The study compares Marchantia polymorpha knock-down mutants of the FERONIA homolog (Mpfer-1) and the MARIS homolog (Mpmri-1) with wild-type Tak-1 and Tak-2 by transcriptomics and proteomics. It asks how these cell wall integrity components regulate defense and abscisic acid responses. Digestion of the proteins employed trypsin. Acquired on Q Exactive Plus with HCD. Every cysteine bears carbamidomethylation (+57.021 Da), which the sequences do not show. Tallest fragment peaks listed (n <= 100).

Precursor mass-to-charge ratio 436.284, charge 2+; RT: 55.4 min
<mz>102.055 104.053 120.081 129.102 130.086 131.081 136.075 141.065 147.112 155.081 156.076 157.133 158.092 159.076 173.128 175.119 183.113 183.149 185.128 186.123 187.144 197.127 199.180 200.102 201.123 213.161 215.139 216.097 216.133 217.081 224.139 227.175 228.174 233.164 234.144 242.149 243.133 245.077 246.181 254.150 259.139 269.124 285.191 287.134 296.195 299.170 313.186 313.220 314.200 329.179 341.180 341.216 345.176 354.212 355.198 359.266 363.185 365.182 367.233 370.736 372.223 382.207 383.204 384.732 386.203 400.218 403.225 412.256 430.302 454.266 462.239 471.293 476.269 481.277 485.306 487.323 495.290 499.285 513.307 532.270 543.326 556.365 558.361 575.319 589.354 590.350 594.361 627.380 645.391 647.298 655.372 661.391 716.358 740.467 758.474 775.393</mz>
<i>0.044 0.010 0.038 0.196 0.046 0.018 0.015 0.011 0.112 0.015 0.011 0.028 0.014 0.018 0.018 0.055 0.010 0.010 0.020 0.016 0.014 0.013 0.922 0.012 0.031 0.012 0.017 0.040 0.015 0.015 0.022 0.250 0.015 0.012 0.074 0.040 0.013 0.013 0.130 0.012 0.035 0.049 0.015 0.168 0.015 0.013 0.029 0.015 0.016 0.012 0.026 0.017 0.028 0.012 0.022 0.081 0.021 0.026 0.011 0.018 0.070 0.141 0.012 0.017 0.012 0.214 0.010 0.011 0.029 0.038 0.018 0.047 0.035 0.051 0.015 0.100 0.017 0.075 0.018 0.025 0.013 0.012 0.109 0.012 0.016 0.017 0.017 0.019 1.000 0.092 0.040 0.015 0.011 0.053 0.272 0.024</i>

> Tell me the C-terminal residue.
That is lysine (K).

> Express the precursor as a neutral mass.
Taking the proton mass 1.00728 off the m/z and then multiplying by 2 gives 870.553 Da.

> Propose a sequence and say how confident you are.
* ILSAGALVK - 0.99

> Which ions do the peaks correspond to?
147.112: y1
246.181: y2
359.266: y3
430.302: y4
487.323: y5
558.361: y6
645.391: y7
758.474: y8
227.175: b2
513.307: b6
129.102: y1-H2O
130.086: y1-NH3
627.380: y7-H2O
740.467: y8-H2O
370.736: y8-H2O^2
296.195: b3-H2O
367.233: b4-H2O
495.290: b6-H2O
199.180: a2
485.306: a6
131.081: SA-CO internal
141.065: SA-H2O internal
157.133: AL-CO internal
159.076: SA internal
173.128: LS-CO internal
183.113: LS-H2O internal
185.128: AL internal
200.102: AGA internal
201.123: LS internal
213.161: LV internal
216.097: SAG internal
242.149: GAL internal
287.134: SAGA internal
313.186: AGAL internal
329.179: LSAG internal
341.216: GALV internal
Looks chimeric with: NALLPSMK, 2+, precursor 437.25. Ions: b3 299.170, y3 365.182, b4 412.256, y4 462.239, y5 575.319